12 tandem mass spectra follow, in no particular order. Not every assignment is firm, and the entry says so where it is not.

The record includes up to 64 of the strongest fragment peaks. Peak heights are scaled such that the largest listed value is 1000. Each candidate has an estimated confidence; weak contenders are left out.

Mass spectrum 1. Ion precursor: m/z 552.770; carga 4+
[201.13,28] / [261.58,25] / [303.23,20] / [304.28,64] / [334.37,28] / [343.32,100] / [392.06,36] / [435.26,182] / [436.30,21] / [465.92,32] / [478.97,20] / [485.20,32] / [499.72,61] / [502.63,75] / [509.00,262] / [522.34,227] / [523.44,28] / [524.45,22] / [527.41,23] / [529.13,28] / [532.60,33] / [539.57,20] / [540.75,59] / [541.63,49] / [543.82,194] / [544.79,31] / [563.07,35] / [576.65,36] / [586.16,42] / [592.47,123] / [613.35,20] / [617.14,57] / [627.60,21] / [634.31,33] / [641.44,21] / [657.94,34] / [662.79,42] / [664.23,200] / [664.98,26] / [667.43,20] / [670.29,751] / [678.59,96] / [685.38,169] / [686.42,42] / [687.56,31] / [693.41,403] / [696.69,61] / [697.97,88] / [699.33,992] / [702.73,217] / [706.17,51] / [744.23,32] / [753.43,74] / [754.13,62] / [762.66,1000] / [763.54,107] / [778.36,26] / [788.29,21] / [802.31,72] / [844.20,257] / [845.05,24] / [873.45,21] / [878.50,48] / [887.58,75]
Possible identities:
1. (ac)-ASSHSSSPVPQGSSSDVFFKK (prob. 0.40)
2. something unlisted (prob. 0.60)
What each peak is: 699.33 is y20^3, 670.29 is b14^2 or y19^3, 664.23 is y12^2 or y19-H2O^3, 201.13 is b2

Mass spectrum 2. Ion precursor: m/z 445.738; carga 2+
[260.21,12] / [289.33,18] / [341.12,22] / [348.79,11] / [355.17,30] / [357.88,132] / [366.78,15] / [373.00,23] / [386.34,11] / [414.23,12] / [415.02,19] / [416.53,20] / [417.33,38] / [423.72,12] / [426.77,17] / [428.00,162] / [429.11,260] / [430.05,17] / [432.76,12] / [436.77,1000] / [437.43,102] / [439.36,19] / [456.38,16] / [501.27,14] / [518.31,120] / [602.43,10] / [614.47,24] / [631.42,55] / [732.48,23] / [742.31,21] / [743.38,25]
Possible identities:
1. TGTLTQNR (prob. 0.85)
2. something unlisted (prob. 0.15)
Modifications: none
What each peak is: 436.77 is precursor-H2O^2, 357.88 is y6-H2O^2, 518.31 is y4, 631.42 is y5, 417.33 is y3, 355.17 is b4-H2O, 614.47 is y5-NH3, 732.48 is y6, 602.43 is b6

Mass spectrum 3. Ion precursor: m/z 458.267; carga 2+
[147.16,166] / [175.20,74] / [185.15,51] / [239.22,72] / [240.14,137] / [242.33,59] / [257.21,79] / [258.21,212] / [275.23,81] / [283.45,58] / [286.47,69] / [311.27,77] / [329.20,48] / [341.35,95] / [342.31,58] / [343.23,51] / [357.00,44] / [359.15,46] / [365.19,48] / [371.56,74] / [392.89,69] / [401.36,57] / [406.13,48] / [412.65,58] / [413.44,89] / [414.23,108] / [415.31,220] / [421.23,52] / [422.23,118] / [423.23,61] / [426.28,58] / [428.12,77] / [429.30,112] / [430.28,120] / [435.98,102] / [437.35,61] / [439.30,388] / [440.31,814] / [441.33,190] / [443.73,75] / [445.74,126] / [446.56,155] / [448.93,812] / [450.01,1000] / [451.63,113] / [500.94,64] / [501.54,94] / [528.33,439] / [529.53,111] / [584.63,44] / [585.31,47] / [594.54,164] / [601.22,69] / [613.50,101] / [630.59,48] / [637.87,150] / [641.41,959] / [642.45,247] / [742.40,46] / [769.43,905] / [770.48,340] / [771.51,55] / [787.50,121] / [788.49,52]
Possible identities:
1. ERELLQK (prob. 0.40)
2. something unlisted (prob. 0.60)
What each peak is: 641.41 is b5, 769.43 is b6, 448.93 is precursor-H2O^2, 528.33 is b4, 770.48 is b6+i, 642.45 is b5+i, 415.31 is b3, 258.21 is a2 or y2-NH3, 147.16 is y1, 275.23 is y2, 257.21 is y2-H2O

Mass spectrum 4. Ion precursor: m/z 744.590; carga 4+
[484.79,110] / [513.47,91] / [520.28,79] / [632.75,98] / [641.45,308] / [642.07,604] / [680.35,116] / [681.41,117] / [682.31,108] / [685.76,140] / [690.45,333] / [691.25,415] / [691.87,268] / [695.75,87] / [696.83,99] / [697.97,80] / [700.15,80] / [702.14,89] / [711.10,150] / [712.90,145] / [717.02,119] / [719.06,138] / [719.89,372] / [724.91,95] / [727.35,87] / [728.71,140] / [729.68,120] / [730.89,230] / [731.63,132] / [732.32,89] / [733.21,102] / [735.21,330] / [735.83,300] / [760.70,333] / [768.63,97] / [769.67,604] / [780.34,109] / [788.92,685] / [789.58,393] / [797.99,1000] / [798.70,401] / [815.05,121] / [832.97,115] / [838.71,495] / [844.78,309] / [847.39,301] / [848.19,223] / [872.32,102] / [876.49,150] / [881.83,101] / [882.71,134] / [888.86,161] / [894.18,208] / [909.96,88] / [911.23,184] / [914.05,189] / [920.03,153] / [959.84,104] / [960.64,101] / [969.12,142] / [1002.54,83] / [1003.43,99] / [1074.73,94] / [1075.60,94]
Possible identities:
1. M(ox)TTVDGLFGAGDTVGGTPHAFSSGSFTEGR (prob. 0.85)
2. something unlisted (prob. 0.15)
Modifications: oxidation on M1
What each peak is: 797.99 is y16^2, 642.07 is y12^2 or b13^2, 769.67 is y15^2, 798.70 is b17^2, 719.89 is b15^2, 690.45 is y13^2, 847.39 is y17^2 or b18^2

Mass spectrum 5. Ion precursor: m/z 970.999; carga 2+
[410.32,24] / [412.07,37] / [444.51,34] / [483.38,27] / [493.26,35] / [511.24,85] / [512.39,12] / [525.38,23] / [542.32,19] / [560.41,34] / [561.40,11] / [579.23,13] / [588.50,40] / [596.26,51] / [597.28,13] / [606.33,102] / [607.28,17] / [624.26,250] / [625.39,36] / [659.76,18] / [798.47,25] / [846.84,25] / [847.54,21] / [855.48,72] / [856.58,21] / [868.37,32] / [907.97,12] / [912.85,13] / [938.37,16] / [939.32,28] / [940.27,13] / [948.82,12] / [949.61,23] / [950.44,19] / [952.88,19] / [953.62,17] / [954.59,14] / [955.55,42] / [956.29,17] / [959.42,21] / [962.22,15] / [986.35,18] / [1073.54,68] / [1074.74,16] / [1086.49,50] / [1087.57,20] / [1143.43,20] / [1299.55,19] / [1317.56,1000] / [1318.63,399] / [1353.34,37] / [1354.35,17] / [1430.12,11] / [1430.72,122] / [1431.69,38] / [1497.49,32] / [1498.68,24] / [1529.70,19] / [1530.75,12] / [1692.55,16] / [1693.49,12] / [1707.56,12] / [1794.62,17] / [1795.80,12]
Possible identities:
1. TM(ox)YVIPFSMGPLGSP(ox)LAK (prob. 0.98)
Modifications: oxidation on M2 and oxidation on P15
What each peak is: 1317.56 is y13, 1318.63 is y13+i, 624.26 is b5, 1430.72 is y14, 606.33 is b5-H2O, 511.24 is b4, 855.48 is y9, 1073.54 is y11, 596.26 is a5, 1086.49 is b9, 955.55 is b8, 588.50 is y6, 1431.69 is y14+i, 412.07 is b3, 625.39 is b5+i, 493.26 is b4-H2O, 868.37 is b7, 798.47 is y8, 846.84 is y16^2, 856.58 is y9+i, 1087.57 is b9+i, 1143.43 is b10, 607.28 is b5-H2O+i, 1074.74 is y11+i, 512.39 is b4+i

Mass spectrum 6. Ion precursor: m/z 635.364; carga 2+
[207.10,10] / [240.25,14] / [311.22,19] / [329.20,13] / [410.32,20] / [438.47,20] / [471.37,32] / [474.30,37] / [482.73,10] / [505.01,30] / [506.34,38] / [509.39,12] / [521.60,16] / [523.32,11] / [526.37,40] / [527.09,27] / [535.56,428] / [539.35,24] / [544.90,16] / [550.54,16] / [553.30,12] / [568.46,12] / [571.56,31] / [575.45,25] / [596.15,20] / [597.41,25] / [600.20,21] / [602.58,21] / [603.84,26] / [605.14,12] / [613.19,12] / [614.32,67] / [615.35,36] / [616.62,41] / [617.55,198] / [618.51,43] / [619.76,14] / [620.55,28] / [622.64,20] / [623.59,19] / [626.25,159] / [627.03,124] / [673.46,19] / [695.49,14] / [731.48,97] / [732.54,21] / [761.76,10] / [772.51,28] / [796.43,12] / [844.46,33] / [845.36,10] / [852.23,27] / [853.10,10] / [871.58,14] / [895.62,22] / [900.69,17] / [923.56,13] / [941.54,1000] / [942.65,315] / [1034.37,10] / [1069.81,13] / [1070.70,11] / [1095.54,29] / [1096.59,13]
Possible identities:
1. AEKPLVGTGIER (prob. 0.99)
Modifications: none
What each peak is: 941.54 is y9, 535.56 is y10^2, 942.65 is y9+i, 626.25 is precursor-H2O^2, 731.48 is y7, 614.32 is y6-H2O, 474.30 is y4, 844.46 is y8, 471.37 is y9^2, 1095.54 is b11, 575.45 is y5, 539.35 is b5, 732.54 is y7+i, 1096.59 is b11+i, 845.36 is y8+i

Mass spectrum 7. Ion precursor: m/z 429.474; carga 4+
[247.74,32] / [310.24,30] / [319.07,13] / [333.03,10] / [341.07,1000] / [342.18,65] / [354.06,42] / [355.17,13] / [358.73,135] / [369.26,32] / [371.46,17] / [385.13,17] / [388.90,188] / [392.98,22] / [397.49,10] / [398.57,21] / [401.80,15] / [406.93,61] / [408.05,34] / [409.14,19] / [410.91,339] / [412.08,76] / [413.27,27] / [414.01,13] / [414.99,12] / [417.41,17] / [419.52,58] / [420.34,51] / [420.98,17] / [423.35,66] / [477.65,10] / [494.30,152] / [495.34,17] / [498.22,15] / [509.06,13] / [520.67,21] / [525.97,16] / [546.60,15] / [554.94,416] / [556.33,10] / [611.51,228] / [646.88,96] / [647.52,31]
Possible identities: not identified

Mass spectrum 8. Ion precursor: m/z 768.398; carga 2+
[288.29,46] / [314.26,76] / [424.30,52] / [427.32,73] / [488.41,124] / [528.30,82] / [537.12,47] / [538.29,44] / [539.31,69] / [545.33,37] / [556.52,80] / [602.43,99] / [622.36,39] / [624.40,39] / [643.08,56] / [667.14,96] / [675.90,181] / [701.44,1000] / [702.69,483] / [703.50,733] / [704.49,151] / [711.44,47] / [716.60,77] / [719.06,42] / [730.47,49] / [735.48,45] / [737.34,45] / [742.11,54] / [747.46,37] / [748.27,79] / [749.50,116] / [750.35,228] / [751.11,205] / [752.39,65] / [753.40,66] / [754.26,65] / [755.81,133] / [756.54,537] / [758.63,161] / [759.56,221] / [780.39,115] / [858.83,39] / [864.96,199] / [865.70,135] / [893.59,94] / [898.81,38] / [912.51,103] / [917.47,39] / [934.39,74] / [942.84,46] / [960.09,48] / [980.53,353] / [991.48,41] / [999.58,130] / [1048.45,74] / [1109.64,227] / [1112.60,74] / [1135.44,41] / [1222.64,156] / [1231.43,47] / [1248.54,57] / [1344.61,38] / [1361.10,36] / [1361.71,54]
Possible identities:
1. ELASSSTRGRSQTR (prob. 0.70)
2. something unlisted (prob. 0.30)
What each peak is: 759.56 is precursor-H2O^2, 1222.64 is y11, 488.41 is b5, 314.26 is b3, 1361.71 is b13, 1344.61 is b13-NH3

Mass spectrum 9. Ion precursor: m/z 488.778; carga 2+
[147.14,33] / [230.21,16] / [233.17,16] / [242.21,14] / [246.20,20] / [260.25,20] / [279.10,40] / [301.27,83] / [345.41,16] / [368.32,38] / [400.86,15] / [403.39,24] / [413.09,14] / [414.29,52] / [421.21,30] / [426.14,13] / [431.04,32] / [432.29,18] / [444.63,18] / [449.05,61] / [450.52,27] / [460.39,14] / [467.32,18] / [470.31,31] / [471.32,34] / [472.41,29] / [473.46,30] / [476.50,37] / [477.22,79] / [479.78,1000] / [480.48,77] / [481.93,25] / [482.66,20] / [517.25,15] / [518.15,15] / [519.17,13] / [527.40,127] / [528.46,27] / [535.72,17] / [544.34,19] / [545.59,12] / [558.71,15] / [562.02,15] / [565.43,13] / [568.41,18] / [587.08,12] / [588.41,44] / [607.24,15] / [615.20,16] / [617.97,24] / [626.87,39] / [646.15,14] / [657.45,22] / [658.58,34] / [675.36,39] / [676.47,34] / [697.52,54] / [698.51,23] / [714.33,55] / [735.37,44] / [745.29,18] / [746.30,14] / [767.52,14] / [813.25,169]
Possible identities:
1. LKM(ox)QAEIK (prob. 0.60)
2. something unlisted (prob. 0.40)
What each peak is: 479.78 is precursor-H2O^2, 813.25 is b7-NH3, 735.37 is y6, 368.32 is y6^2, 147.14 is y1

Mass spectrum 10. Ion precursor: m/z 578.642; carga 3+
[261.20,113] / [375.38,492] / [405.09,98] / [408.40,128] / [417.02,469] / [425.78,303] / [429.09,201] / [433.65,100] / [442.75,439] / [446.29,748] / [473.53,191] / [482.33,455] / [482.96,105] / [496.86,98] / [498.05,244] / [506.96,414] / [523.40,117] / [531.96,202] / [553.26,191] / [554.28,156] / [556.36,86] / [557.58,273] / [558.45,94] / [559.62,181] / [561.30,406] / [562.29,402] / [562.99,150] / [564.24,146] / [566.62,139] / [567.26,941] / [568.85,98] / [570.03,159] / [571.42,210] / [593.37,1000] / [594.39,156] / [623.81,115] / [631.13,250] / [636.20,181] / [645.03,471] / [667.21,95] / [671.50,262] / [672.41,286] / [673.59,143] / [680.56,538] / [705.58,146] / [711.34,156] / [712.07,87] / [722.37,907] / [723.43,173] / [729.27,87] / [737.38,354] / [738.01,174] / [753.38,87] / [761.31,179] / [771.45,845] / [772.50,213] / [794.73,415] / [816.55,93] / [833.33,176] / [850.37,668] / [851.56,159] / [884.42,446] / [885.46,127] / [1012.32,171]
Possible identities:
1. FDQLPAVLGAQGFASGR (prob. 0.65)
2. something unlisted (prob. 0.35)
What each peak is: 567.26 is y12^2, 722.37 is y7, 771.45 is b7, 850.37 is y9, 482.33 is y10^2, 884.42 is b8, 442.75 is b8^2, 506.96 is b10^2, 425.78 is y9^2, 672.41 is b6 or y14^2, 772.50 is b7+i, 531.96 is y11^2, 723.43 is y7+i, 851.56 is y9+i, 885.46 is b8+i, 753.38 is b7-H2O

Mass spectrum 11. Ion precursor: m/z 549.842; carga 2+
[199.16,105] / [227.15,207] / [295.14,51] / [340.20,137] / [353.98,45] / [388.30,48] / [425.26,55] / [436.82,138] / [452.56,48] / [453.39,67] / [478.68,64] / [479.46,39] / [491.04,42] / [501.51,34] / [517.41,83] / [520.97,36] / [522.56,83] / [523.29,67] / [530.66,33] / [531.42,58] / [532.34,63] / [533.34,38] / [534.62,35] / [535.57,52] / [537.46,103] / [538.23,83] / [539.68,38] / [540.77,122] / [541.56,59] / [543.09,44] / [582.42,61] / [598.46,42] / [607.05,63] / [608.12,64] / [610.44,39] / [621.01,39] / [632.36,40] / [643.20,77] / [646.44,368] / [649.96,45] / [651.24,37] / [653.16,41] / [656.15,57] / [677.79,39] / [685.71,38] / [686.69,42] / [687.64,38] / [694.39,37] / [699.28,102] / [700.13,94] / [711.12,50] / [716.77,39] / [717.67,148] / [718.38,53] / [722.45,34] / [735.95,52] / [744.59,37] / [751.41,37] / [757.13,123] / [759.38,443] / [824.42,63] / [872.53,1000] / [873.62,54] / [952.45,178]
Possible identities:
1. LLLLEQELK (prob. 0.85)
2. something unlisted (prob. 0.15)
Modifications: none
What each peak is: 872.53 is y7, 759.38 is y6, 646.44 is y5, 227.15 is b2, 952.45 is b8, 436.82 is y7^2, 340.20 is b3, 540.77 is precursor-H2O^2, 199.16 is a2, 517.41 is y4, 453.39 is b4, 582.42 is b5, 873.62 is y7+i

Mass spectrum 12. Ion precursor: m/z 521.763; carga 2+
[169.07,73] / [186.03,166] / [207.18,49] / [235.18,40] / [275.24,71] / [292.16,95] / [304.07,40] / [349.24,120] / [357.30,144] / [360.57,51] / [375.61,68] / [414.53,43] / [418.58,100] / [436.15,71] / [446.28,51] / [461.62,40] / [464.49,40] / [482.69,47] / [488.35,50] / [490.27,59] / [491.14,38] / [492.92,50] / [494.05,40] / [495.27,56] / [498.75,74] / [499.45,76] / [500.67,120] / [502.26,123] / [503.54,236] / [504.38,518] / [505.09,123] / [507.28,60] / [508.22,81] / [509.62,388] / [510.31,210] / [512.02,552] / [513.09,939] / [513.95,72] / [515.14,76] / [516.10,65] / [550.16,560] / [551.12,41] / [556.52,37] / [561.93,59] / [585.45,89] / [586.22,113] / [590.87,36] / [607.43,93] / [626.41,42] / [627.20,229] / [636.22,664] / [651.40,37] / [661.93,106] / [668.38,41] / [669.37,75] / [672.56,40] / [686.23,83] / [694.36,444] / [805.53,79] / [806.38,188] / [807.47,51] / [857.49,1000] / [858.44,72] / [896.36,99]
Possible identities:
1. GQYSSYPIK (prob. 0.90)
Modifications: none
What each peak is: 857.49 is y7, 513.09 is precursor-H2O^2, 694.36 is y6, 186.03 is b2, 357.30 is y3, 349.24 is b3, 896.36 is b8, 607.43 is y5, 686.23 is b6, 669.37 is b6-NH3, 169.07 is b2-NH3, 858.44 is y7+i, 436.15 is b4, 495.27 is a5, 668.38 is b6-H2O

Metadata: Protease used: trypsin. Fragment m/z values are accurate only to about 0.5.